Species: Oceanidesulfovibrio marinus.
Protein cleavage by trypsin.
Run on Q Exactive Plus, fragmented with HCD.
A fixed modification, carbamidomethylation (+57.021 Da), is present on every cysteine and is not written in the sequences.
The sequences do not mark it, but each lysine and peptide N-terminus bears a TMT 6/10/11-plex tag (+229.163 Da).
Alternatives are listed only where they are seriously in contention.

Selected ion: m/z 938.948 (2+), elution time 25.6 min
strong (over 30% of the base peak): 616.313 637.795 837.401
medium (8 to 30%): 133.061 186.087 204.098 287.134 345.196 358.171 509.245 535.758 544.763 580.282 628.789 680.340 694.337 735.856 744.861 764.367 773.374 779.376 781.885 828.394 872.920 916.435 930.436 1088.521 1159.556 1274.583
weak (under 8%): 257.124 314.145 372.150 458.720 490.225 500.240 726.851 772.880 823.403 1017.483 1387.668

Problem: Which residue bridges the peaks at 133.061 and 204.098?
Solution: The step is 71.037; alanine (A) has residue mass 71.037 and matches it.

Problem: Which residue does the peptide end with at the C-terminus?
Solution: It is asparagine (N).

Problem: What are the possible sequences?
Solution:
- DGVDYHTAADLTGQAN | near certain

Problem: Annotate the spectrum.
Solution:
- 133.061: y1
- 186.087: y2-H2O
- 204.098: y2
- 257.124: int GQA
- 287.134: int TGQ
- 314.145: y3-H2O
- 345.196: b1
- 358.171: int TGQA
- 372.150: y4-NH3
- 490.225: y5
- 535.758: b8-H2O++
- 544.763: b8++
- 580.282: b9++
- 616.313: b4
- 628.789: b10-H2O++
- 637.795: b10++
- 694.337: b11++
- 735.856: b12-H2O++
- 744.861: b12++
- 764.367: b13-H2O++
- 773.374: b13++
- 779.376: b5
- 828.394: b14-H2O++
- 837.401: b14++
- 872.920: b15++
- 916.435: b6
- 930.436: parent-NH3++
- 1017.483: b7
- 1088.521: b8
- 1159.556: b9
- 1274.583: b10
- 1387.668: b11

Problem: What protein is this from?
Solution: fructose-bisphosphate aldolase (E8L03_18205, A0ABX6NJE4), residues 211 to 226 (other genes whose proteins hold it: 1).

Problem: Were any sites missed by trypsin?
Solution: None.

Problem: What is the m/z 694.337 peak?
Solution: The signal at m/z 694.337 corresponds to b11++, namely the first 11 residues (DGVDYHTAADL), charge 2+.